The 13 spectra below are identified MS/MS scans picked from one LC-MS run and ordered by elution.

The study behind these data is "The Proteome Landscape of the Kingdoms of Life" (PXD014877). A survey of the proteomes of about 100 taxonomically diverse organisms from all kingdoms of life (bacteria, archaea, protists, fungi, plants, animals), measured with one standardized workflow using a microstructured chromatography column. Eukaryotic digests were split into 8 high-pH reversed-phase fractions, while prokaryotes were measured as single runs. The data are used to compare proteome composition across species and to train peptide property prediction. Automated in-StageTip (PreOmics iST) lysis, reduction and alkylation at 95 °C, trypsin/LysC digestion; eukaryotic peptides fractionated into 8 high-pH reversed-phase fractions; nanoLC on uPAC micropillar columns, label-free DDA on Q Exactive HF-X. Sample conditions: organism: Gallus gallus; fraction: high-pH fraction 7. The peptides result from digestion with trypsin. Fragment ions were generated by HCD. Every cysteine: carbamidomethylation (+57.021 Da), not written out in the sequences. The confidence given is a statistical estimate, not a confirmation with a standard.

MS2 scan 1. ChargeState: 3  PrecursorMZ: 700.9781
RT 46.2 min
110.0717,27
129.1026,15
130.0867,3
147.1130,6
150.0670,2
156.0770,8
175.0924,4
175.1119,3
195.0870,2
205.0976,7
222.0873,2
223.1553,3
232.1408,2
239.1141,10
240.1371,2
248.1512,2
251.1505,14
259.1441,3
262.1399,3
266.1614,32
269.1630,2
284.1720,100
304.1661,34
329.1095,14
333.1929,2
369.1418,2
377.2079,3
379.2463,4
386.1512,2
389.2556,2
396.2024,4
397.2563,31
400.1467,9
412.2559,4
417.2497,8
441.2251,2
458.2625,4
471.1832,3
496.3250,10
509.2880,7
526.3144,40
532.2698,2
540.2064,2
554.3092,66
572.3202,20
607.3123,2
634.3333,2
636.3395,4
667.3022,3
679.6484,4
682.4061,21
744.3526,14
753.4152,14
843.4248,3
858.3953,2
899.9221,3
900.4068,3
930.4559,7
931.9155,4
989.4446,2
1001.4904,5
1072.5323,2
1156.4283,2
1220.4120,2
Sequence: THM[+15.9949]VDSCDEEKPPTPVDK, 90%
PTMs: oxidation on M3
Error: -0.7 ppm
Ion assignments:
- 147.11: y1
- 262.14: y2
- 458.26: y4
- 753.42: y7
- 377.21: y7(2+)
- 858.40: y15(2+)
- 931.92: y16(2+)
- 239.11: b2
- 386.15: b3
- 1220.41: b10
- 129.10: y1-H2O
- 130.09: y1-NH3
- 1156.43: b10-CH4SO
- 679.65: prec-CH4SO(3+)
- 110.07: imm(H)

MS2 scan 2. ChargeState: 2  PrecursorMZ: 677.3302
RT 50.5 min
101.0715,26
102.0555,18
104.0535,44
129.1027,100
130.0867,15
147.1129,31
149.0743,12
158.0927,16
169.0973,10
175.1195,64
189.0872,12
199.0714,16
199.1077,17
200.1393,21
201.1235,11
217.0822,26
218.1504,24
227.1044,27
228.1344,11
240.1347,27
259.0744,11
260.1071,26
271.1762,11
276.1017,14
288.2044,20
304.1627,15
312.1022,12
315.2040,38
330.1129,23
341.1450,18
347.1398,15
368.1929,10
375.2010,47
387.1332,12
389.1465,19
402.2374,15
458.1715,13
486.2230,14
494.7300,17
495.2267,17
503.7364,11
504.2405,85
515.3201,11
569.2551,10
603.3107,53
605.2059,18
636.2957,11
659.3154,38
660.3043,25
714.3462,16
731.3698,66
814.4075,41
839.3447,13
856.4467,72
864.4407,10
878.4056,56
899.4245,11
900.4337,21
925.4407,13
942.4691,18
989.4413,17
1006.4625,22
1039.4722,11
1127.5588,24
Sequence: [-17.0265]-QEEKPEDISPAK, 99%
PTMs: cyclisation to pyroglutamate on the N-terminus
Error: -0.1 ppm
Ion assignments:
- 147.11: y1
- 218.15: y2
- 315.20: y3
- 402.24: y4
- 515.32: y5
- 856.45: y8
- 839.34: b7
- 1039.47: b9
- 129.10: y1-H2O
- 130.09: y1-NH3
- 200.14: y2-H2O
- 201.12: y2-NH3
- 101.07: imm(Q)
- 102.06: imm(E)
Apparently also in the isolation window: ESMQM[+15.9949]QVEAER/2 at m/z 677.29, with y1 175.12, b2 217.08, y2 304.16, y3 375.20, y4 504.24, y5 603.31, y6 731.37, y7 878.41, y8 1006.46

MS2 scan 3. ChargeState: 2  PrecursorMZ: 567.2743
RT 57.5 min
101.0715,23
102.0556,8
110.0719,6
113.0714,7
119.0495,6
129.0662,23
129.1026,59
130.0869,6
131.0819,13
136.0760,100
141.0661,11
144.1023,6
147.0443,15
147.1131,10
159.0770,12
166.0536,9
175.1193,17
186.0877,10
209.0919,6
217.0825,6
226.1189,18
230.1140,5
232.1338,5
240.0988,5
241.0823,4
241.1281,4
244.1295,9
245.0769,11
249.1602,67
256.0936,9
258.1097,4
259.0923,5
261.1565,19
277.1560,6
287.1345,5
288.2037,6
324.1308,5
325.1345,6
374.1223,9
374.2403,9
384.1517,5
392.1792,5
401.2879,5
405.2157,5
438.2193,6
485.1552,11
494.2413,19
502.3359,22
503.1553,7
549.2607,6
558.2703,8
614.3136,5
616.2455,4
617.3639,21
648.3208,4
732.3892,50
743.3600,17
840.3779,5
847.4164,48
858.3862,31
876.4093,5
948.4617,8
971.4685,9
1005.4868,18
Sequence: GAGTDDDTLIR, 99%
PTMs: none
Error: -1.7 ppm
Ion assignments:
- 175.12: y1
- 288.20: y2
- 401.29: y3
- 502.34: y4
- 617.36: y5
- 732.39: y6
- 847.42: y7
- 948.46: y8
- 1005.49: y9
- 129.07: b2
- 186.09: b3
- 287.13: b4
- 494.24: y9-H2O(2+)
- 384.15: b5-H2O
- 101.07: a2
- 558.27: prec-H2O(2+)
- 230.11: int(AGT)

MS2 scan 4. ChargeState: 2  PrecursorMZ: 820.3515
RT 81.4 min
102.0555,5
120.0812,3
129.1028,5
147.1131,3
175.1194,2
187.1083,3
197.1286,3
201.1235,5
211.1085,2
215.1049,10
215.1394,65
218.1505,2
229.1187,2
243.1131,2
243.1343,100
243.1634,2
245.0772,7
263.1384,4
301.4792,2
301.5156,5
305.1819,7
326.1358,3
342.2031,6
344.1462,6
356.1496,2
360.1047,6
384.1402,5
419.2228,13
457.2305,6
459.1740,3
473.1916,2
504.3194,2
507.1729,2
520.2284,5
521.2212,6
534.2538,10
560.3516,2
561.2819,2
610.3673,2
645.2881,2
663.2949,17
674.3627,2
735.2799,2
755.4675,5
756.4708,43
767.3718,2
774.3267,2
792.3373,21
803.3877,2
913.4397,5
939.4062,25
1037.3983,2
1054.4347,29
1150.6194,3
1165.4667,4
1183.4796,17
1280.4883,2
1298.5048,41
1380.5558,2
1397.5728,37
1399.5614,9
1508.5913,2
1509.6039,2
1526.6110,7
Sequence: IEVDEDFEEDNSAK, 99%
PTMs: none
Error: -0.8 ppm
Ion assignments:
- 147.11: y1
- 218.15: y2
- 305.18: y3
- 419.22: y4
- 534.25: y5
- 663.29: y6
- 792.34: y7
- 939.41: y8
- 1054.43: y9
- 1183.48: y10
- 1298.50: y11
- 1397.57: y12
- 1526.61: y13
- 243.13: b2
- 342.20: b3
- 457.23: b4
- 129.10: y1-H2O
- 201.12: y2-NH3
- 645.29: y6-H2O
- 774.33: y7-H2O
- 1037.40: y9-NH3
- 1165.47: y10-H2O
- 1280.49: y11-H2O
- 1380.56: y12-NH3
- 215.14: a2
- 187.11: int(VD-CO)
- 211.11: int(EV-H2O)
- 215.10: int(VD)
- 229.12: int(EV)
- 245.08: int(DE)
- 326.14: int(EVD-H2O)
- 344.15: int(EVD)
- 360.10: int(DED)
- 459.17: int(VDED)
- 473.19: int(EVDE)
- 507.17: int(DEDF)
- 102.06: imm(E)
- 120.08: imm(F)

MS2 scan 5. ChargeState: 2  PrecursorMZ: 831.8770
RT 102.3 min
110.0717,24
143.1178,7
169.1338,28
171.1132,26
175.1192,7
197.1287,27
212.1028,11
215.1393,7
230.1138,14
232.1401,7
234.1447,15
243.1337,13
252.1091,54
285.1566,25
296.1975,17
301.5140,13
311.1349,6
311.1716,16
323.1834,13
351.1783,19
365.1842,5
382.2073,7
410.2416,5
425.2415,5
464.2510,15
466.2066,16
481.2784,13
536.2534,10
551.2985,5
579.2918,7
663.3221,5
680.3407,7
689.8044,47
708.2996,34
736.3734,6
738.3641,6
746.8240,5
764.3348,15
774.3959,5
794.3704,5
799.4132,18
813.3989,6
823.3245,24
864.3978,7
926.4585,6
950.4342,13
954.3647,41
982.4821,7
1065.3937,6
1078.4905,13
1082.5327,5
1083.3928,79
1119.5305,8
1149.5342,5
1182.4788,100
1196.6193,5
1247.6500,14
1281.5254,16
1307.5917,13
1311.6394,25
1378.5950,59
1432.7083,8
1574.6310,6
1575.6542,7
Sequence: VANPVVEMDGDEMTR, 99%
PTMs: none
Error: +0.3 ppm
Ion assignments:
- 175.12: y1
- 536.25: y4
- 708.30: y6
- 823.32: y7
- 954.36: y8
- 1182.48: y10
- 1378.60: y12
- 689.80: y12(2+)
- 746.82: y13(2+)
- 171.11: b2
- 285.16: b3
- 382.21: b4
- 481.28: b5
- 1065.39: y9-H2O
- 365.18: b4-NH3
- 464.25: b5-NH3
- 143.12: a2
- 169.13: int(PV-CO)
- 197.13: int(PV)
- 212.10: int(NP)
- 296.20: int(PVV)
- 311.17: int(NPV)
- 410.24: int(NPVV)
- 425.24: int(PVVE)
Apparently also in the isolation window: GGHVDLTMLGAM[+15.9949]QVSK/2 at m/z 830.41, with y2 234.14, b3 252.11, b4 351.18, b5 466.21, b6 579.29, b7 680.34

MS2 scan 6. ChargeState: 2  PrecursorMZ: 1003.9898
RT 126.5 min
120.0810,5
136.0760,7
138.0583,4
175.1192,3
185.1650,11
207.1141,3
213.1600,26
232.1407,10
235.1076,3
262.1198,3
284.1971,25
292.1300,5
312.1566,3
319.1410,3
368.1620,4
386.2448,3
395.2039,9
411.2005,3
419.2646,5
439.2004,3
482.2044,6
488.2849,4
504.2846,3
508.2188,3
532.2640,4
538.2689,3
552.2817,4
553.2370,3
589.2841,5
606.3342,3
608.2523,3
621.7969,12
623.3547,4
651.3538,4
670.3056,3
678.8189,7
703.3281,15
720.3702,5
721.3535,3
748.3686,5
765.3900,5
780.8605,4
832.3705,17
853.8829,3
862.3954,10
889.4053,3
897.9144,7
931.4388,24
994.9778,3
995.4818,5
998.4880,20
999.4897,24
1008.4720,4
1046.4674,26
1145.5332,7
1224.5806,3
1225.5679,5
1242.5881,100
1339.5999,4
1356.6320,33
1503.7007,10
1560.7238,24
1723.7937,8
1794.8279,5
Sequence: VLAYGFNPVDVENGHYGR, 99%
PTMs: none
Error: +0.2 ppm
Ion assignments:
- 175.12: y1
- 232.14: y2
- 395.20: y3
- 532.26: y4
- 589.28: y5
- 703.33: y6
- 832.37: y7
- 931.44: y8
- 1046.47: y9
- 1145.53: y10
- 1242.59: y11
- 621.80: y11(2+)
- 1356.63: y12
- 678.82: y12(2+)
- 1503.70: y13
- 1560.72: y14
- 780.86: y14(2+)
- 1723.79: y15
- 862.40: y15(2+)
- 1794.83: y16
- 897.91: y16(2+)
- 213.16: b2
- 284.20: b3
- 504.28: b5
- 651.35: b6
- 765.39: b7
- 1224.58: y11-H2O
- 1225.57: y11-NH3
- 1339.60: y12-NH3
- 670.31: y12-NH3(2+)
- 853.88: y15-NH3(2+)
- 889.41: y16-NH3(2+)
- 748.37: b7-NH3
- 185.17: a2
- 623.35: a6
- 994.98: prec-H2O(2+)
- 995.48: prec-NH3(2+)
- 207.11: int(AY-CO)
- 235.11: int(AY)
- 262.12: int(FN)
- 292.13: int(AYG)
- 312.16: int(PVD)
- 319.14: int(GFN)
- 368.16: int(YGF)
- 439.20: int(AYGF)
- 482.20: int(YGFN)
- 120.08: imm(F)
- 136.08: imm(Y)

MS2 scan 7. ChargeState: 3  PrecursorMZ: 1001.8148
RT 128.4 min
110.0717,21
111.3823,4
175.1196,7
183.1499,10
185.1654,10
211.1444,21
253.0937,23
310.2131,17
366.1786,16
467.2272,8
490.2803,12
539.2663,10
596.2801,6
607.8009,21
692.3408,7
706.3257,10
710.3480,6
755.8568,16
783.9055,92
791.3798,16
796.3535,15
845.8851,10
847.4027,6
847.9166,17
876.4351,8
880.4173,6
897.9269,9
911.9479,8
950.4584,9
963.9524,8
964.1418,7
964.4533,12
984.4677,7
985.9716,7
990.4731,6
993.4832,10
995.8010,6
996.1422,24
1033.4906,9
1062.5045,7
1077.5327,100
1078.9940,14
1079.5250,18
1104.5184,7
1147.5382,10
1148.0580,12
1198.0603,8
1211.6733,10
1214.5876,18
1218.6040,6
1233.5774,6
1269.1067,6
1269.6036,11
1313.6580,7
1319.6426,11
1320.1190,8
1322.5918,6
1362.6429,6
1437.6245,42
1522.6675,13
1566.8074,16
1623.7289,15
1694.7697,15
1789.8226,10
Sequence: DHLTAATHWASMDPGVVHPELNGAAYSR, 99%
PTMs: none
Error: +4.4 ppm
Ion assignments:
- 175.12: y1
- 1077.53: y10
- 539.27: y10(2+)
- 1214.59: y11
- 607.80: y11(2+)
- 1313.66: y12
- 1566.81: y15
- 783.91: y15(2+)
- 950.46: y18(2+)
- 985.97: y19(2+)
- 1078.99: y20(2+)
- 1147.54: y21(2+)
- 1198.06: y22(2+)
- 1233.58: y23(2+)
- 1269.11: y24(2+)
- 1319.64: y25(2+)
- 253.09: b2
- 366.18: b3
- 467.23: b4
- 710.35: b7
- 847.40: b8
- 1033.49: b9
- 1104.52: b10
- 596.28: b11(2+)
- 1322.59: b12
- 1437.62: b13
- 796.35: b15(2+)
- 845.89: b16(2+)
- 1789.82: b17
- 963.95: b18(2+)
- 897.93: y17-H2O(2+)
- 692.34: b7-H2O
- 1362.64: b26-H2O(2+)
- 995.80: prec-H2O(3+)
- 996.14: prec-NH3(3+)
- 490.28: int(PGVVH)
- 110.07: imm(H)
- 964.45: b18(2+) 13C
- 1269.60: y24(2+) 13C

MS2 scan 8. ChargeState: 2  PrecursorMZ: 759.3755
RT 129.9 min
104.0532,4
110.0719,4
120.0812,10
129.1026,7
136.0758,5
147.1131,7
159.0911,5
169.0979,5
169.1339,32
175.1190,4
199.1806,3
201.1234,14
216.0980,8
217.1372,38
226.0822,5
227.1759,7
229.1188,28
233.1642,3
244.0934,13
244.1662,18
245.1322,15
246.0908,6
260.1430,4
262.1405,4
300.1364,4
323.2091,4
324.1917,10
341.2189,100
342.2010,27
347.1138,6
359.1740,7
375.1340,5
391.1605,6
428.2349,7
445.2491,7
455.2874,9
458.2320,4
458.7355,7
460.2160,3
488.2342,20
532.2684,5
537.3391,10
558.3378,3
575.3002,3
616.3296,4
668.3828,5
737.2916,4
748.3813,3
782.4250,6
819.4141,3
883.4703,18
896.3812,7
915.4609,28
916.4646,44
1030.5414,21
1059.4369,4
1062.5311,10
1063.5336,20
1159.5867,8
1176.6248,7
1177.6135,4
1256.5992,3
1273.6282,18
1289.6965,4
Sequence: LMNEFTNMPVPPK, 99%
PTMs: none
Error: -3.5 ppm
Ion assignments:
- 147.11: y1
- 244.17: y2
- 341.22: y3
- 537.34: y5
- 668.38: y6
- 782.43: y7
- 883.47: y8
- 1030.54: y9
- 1159.59: y10
- 1273.63: y11
- 245.13: b2
- 359.17: b3
- 129.10: y1-H2O
- 323.21: y3-H2O
- 324.19: y3-NH3
- 217.14: a2
- 216.10: int(TN)
- 226.08: int(NE-H2O)
- 244.09: int(NE)
- 246.09: int(MN)
- 375.13: int(MNE)
- 391.16: int(NEF)
- 104.05: imm(M)
- 120.08: imm(F)

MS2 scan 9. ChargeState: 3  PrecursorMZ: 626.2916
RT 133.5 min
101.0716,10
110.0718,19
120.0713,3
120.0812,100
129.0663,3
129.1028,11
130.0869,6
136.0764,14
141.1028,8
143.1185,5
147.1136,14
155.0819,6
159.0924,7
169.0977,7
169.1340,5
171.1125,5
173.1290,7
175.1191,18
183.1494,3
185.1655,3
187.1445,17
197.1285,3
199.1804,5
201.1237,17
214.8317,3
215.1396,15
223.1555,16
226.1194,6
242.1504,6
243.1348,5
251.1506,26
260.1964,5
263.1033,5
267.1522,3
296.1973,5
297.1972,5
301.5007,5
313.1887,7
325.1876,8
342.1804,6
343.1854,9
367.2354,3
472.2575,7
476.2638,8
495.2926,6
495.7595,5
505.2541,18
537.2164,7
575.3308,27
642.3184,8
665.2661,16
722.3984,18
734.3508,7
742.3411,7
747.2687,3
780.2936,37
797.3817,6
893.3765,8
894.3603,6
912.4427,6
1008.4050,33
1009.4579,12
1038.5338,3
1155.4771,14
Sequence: HIPGAVFFDIDQCSDR, 99%
PTMs: only the fixed ones
Error: -2.3 ppm
Ion assignments:
- 175.12: y1
- 665.27: y5
- 780.29: y6
- 893.38: y7
- 1008.41: y8
- 1155.48: y9
- 251.15: b2
- 476.26: b5
- 575.33: b6
- 722.40: b7
- 742.34: b13-NH3(2+)
- 223.16: a2
- 129.07: int(GA)
- 143.12: int(AV-CO)
- 155.08: int(PG)
- 171.11: int(AV)
- 226.12: int(PGA)
- 263.10: int(FD)
- 325.19: int(PGAV)
- 472.26: int(PGAVF)
- 101.07: imm(Q)
- 110.07: imm(H)
- 120.08: imm(F)

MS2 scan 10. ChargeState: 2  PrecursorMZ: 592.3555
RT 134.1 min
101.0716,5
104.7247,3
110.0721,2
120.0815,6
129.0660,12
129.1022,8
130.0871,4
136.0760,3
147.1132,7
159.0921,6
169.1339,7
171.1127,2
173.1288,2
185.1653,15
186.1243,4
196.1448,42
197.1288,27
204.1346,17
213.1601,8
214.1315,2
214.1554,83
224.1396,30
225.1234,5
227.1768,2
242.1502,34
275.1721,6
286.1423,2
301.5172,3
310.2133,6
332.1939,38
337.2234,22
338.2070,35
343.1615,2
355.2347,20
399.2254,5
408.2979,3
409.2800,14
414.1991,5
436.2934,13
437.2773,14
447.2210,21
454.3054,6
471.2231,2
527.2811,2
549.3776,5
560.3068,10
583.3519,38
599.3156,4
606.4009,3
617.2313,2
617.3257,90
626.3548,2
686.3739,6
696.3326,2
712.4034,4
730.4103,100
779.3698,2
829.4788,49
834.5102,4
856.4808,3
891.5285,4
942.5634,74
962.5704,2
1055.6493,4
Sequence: QILVLGLDGAGK, 99%
PTMs: none
Error: -0.7 ppm
Ion assignments:
- 147.11: y1
- 204.13: y2
- 275.17: y3
- 332.19: y4
- 447.22: y5
- 560.31: y6
- 617.33: y7
- 730.41: y8
- 829.48: y9
- 942.56: y10
- 1055.65: y11
- 242.15: b2
- 355.23: b3
- 454.31: b4
- 129.10: y1-H2O
- 130.09: y1-NH3
- 186.12: y2-H2O
- 599.32: y7-H2O
- 712.40: y8-H2O
- 224.14: b2-H2O
- 225.12: b2-NH3
- 337.22: b3-H2O
- 338.21: b3-NH3
- 436.29: b4-H2O
- 437.28: b4-NH3
- 549.38: b5-H2O
- 606.40: b6-H2O
- 834.51: b8-H2O
- 891.53: b9-H2O
- 962.57: b10-H2O
- 101.07: a1
- 214.16: a2
- 583.35: prec-H2O(2+)
- 129.07: int(GA)
- 171.11: int(LG)
- 185.17: int(LV-CO)
- 213.16: int(LV)
- 227.18: int(IL)
- 286.14: int(GLD)
- 343.16: int(GLDG)
- 399.23: int(LGLD)

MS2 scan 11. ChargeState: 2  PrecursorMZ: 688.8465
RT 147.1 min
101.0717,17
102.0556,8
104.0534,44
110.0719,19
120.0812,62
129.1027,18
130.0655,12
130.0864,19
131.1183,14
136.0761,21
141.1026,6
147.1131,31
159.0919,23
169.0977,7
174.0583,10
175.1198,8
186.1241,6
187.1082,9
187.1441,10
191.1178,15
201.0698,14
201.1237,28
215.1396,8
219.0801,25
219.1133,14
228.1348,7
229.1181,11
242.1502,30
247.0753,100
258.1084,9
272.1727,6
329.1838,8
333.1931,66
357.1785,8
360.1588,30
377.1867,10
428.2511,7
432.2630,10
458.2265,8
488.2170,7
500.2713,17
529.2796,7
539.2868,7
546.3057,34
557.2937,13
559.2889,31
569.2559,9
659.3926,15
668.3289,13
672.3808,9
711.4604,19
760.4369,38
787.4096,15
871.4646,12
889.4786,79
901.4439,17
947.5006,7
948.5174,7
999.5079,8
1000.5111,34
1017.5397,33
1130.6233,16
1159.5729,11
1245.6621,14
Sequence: MDLQETINVWK, 99%
PTMs: none
Error: -1.6 ppm
Ion assignments:
- 147.11: y1
- 333.19: y2
- 432.26: y3
- 546.31: y4
- 659.39: y5
- 760.44: y6
- 889.48: y7
- 1017.54: y8
- 1130.62: y9
- 1245.66: y10
- 247.08: b2
- 360.16: b3
- 488.22: b4
- 129.10: y1-H2O
- 130.09: y1-NH3
- 529.28: y4-NH3
- 871.46: y7-H2O
- 1000.51: y8-NH3
- 500.27: y8-H2O(2+)
- 219.08: a2
- 187.14: int(TI-CO)
- 201.12: int(DL-CO)
- 215.14: int(TI)
- 228.13: int(IN)
- 229.12: int(DL)
- 242.15: int(LQ)
- 258.11: int(QE)
- 329.18: int(TIN)
- 357.18: int(DLQ)
- 428.25: int(TINV)
- 458.23: int(ETIN)
- 101.07: imm(Q)
- 102.06: imm(E)
- 104.05: imm(M)
- 159.09: imm(W)

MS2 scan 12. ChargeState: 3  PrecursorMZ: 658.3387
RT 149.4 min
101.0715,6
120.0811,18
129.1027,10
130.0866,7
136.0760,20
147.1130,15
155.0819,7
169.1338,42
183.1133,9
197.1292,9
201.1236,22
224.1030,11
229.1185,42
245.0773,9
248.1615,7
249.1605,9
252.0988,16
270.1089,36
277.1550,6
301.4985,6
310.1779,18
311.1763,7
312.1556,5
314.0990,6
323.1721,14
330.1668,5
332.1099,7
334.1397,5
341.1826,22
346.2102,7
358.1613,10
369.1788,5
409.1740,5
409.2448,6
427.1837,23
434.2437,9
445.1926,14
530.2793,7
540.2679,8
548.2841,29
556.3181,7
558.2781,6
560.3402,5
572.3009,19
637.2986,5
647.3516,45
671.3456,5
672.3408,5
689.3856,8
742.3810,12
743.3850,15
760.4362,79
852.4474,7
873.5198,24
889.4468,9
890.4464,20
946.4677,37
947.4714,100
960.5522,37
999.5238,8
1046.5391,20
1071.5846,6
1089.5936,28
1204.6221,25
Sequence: LYLEQQAQFYETIAQK, 90%
PTMs: none
Error: +0.0 ppm
Ion assignments:
- 147.11: y1
- 346.21: y3
- 560.34: y5
- 689.39: y6
- 852.45: y7
- 999.52: y8
- 277.16: b2
- 129.10: y1-H2O
- 130.09: y1-NH3
- 249.16: a2
- 101.07: imm(Q)
- 120.08: imm(F)
- 136.08: imm(Y)
Apparently also in the isolation window: DGPVGFADFVYK/2 at m/z 657.82, with b3 270.11, y2 310.18, b4 369.18, y3 409.24, y4 556.32, y5 671.35, y6 742.38, y7 889.45, y8 946.47

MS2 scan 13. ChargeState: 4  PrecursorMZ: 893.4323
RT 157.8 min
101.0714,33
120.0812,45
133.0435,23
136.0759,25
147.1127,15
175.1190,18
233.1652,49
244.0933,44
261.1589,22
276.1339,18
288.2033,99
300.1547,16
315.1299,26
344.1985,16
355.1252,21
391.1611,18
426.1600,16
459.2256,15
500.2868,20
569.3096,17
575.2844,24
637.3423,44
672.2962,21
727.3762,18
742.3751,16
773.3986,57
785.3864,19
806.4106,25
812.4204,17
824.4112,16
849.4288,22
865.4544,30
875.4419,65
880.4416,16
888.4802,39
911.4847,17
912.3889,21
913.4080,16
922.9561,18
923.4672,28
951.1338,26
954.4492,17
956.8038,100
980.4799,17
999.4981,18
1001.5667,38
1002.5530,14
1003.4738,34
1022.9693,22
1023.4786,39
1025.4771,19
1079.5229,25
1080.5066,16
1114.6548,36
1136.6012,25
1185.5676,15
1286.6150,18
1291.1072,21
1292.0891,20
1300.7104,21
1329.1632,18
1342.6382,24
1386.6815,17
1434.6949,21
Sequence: LFQDAGAPDGTLNIIHGQHEAVNFICDHPDIR, 90%
PTMs: only the fixed ones
Error: -3.1 ppm
Ion assignments:
- 175.12: y1
- 288.20: y2
- 500.29: y4
- 637.34: y5
- 912.39: y7
- 1025.48: y8
- 1286.62: y10
- 954.45: y16(2+)
- 1022.97: y17(2+)
- 1079.52: y18(2+)
- 1434.69: y25(2+)
- 956.80: y25(3+)
- 980.48: y26(3+)
- 999.50: y27(3+)
- 261.16: b2
- 575.28: b5
- 849.43: b24(3+)
- 233.17: a2
- 244.09: int(DAG)
- 300.15: int(EAV)
- 315.13: int(QDA)
- 391.16: int(FQD)
- 101.07: imm(Q)
- 120.08: imm(F)
- 133.04: imm(C(cam))
- 1023.48: y17(2+) 13C